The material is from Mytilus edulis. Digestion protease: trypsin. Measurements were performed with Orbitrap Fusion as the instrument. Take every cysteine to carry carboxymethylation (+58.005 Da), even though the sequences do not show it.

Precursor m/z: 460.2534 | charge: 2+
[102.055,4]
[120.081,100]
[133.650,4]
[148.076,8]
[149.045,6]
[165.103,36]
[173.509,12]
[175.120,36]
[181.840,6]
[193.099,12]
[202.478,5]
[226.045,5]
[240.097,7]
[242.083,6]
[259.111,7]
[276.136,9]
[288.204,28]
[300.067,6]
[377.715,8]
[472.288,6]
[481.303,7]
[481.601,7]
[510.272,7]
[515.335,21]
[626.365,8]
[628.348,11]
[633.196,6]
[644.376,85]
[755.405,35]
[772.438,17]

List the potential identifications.
FQENLIR
Conf.: 0.98

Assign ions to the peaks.
102.06 -> immonium E | 120.08 -> immonium F | 175.12 -> y1 | 259.11 -> b2-NH3 | 276.14 -> b2 | 288.20 -> y2 | 377.72 -> y6-H2O^2 | 515.34 -> y4 | 626.37 -> y5-H2O | 644.38 -> y5 | 755.41 -> y6-NH3 | 772.44 -> y6

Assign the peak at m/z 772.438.
m/z 772.438 corresponds to y6, i.e. the last 6 residues (QENLIR), charge 1+.